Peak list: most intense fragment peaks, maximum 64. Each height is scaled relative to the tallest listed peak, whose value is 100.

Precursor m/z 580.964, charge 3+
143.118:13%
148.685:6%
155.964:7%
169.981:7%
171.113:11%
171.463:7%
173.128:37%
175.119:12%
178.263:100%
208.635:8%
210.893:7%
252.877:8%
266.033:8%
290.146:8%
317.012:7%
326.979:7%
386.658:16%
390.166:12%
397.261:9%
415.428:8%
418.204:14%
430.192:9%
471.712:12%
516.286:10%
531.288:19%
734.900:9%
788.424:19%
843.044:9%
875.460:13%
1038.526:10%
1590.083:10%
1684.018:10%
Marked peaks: 175.119 -> y1, 290.146 -> y2, 418.204 -> y3, 531.288 -> y4, 788.424 -> y7, 875.460 -> y8, 1038.526 -> y9, 173.128 -> a2, 390.166 -> internal PEY
Candidate: SLPEYLYSSGLLQDR
Confidence: 99%
PTMs: none
Formula: C78H121N19O26
Matched intensity: 33%
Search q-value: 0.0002
Source protein: Acyl-coenzyme A thioesterase MBLAC2 (MBLAC2, A0A096N277)
Protein positions: 52-66
Precursor neutral mass: 1739.870 Da
Order not fixed by the main ion series: S1-L6, S9-L11

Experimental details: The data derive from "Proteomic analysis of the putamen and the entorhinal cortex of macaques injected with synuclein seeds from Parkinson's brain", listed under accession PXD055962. Sample details: organism: Papio (baboon). Proteolytic enzyme: trypsin. Fragmentation by HCD; spectra measured on Orbitrap Fusion Lumos.